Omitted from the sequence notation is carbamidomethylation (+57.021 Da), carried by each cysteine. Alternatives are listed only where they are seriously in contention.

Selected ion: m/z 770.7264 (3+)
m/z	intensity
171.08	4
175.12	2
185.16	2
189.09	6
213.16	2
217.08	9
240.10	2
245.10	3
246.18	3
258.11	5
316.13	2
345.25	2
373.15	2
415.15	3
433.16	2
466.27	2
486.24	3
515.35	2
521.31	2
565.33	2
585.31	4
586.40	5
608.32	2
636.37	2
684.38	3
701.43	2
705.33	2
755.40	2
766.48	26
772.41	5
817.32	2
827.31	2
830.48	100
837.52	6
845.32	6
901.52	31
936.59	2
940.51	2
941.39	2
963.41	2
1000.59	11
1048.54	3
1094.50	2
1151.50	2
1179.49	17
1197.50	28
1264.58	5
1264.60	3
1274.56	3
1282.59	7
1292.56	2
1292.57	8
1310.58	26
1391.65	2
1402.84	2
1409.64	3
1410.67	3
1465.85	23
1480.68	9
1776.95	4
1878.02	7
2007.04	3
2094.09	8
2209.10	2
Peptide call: TSS[Formyl]ETSSHPPGTIVAPM[Oxidation]AGLVVK
Conf.: 0.50
Could also be: TS[Formyl]SETSSHPPGTIVAPM[Oxidation]AGLVVK - 0.10; T[Formyl]SSETSSHPPGTIVAPM[Oxidation]AGLVVK - 0.05
Too few site-determining ions to place the modification firmly.
Neutral mass: 2309.157 Da
Ion assignments, assuming the first:
171.08	4	b2-H2O
175.12	2	unassigned
185.16	2	int IV-CO
189.09	6	b2
213.16	2	int IV
217.08	9	unassigned
240.10	2	unassigned
245.10	3	int PM[Oxidation]
246.18	3	y2
258.11	5	unassigned
316.13	2	int APM[Oxidation]
345.25	2	y3
373.15	2	int PM[Oxidation]AG
415.15	3	b4-H2O
433.16	2	b4
466.27	2	int PPGTI
486.24	3	int PM[Oxidation]AGL
515.35	2	y5
521.31	2	unassigned
565.33	2	int PPGTIV
585.31	4	unassigned
586.40	5	y6
608.32	2	unassigned
636.37	2	y13++
684.38	3	unassigned
701.43	2	unassigned
705.33	2	b14++
755.40	2	unassigned
766.48	26	y8-CH4SO
772.41	5	unassigned
817.32	2	unassigned
827.31	2	b8-H2O
830.48	100	y8
837.52	6	y9-CH4SO
845.32	6	b8
901.52	31	y9
936.59	2	unassigned
940.51	2	unassigned
941.39	2	unassigned
963.41	2	unassigned
1000.59	11	y10
1048.54	3	unassigned
1094.50	2	unassigned
1151.50	2	unassigned
1179.49	17	b12-H2O
1197.50	28	b12
1264.58	5	unassigned
1264.60	3	unassigned
1274.56	3	unassigned
1282.59	7	a13
1292.56	2	unassigned
1292.57	8	b13-H2O
1310.58	26	b13
1391.65	2	b14-H2O
1402.84	2	unassigned
1409.64	3	b14
1410.67	3	unassigned
1465.85	23	y15
1480.68	9	b15
1776.95	4	y18
1878.02	7	y19
2007.04	3	y20
2094.09	8	unassigned
2209.10	2	y22

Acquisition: The sample is from Arabidopsis thaliana. Sample details: strain: Col-0; material: root; treatment: biotin 150 µM, 1 h; extract: streptavidin pull-down of biotinylated proteins. The peptides come from proteins digested with trypsin. The mass spectrometer was Q Exactive HF. Multiply charged fragments may be listed at their singly charged m/z, since the data were charge-deconvoluted.